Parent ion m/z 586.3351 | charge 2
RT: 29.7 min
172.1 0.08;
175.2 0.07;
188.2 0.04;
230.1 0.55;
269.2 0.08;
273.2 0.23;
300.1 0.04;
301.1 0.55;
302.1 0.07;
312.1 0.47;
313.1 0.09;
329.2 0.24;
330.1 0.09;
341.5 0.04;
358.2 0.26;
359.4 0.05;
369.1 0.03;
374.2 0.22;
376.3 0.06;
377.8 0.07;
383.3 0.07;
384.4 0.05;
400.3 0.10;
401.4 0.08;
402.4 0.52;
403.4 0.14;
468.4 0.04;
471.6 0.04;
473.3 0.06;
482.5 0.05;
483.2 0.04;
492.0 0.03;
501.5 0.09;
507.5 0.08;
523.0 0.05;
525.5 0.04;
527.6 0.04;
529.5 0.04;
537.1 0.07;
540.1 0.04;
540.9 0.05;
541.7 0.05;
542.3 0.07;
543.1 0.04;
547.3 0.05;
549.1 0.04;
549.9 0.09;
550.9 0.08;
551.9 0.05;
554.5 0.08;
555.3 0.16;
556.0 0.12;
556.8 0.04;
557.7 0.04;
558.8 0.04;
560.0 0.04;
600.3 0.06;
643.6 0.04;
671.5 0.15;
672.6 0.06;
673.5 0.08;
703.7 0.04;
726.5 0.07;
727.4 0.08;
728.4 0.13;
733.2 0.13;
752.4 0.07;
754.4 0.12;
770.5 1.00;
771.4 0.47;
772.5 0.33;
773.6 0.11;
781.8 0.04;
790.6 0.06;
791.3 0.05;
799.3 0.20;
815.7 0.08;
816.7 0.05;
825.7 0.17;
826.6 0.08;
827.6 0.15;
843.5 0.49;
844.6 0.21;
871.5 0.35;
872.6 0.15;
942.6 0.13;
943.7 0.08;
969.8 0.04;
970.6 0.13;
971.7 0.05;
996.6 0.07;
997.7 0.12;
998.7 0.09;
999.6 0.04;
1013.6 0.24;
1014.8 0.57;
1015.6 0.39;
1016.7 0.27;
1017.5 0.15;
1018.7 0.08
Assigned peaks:
175.2  y1
329.2  y3
400.3  y4
673.5  y7
770.5  y8
871.5  y9
301.1  b1
402.4  b2
600.3  b4
671.5  b5
843.5  b7
997.7  b9
483.2  y5-H2O
555.3  y6-NH3
752.4  y8-H2O
754.4  b6-H2O
273.2  a1
374.2  a2
403.4  b2 13C
672.6  b5 13C
771.4  y8 13C
844.6  b7 13C
872.6  y9 13C
998.7  b9 13C
Peptide call: (tmt)-ATPTATAPGR [confident]
Elemental formula: C47[13C]4H87N14[15N]O16 | Intensity explained: 42% | Bond coverage: 8 of 9 | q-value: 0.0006 | Source protein: Bromo domain-containing protein (PECAL_6P04370, A0A8J2X2U7) | Species: Pelagomonas calceolata

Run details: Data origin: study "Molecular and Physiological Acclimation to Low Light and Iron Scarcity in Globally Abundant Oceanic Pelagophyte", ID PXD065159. Biological source: Pelagomonas calceolata. Cell pellets lysed, proteins reduced, alkylated, trypsin digested, C18 desalted, TMT10plex labelled with pooled reference channels, five sets fractionated by high-pH C18 and analysed on an LTQ Orbitrap Velos. Experimental condition: strain: CCMP1756; material: cells; medium: Aquil synthetic seawater; mixed conditions: iron replete, deplete and resupply at high and low light, day and night, plus pooled reference; fraction: 4. The protein sample was treated with trypsin for digestion. Which instrument and fragmentation? LTQ Orbitrap Velos and CID. Fragment masses are of low resolution, good to about 0.5 m/z.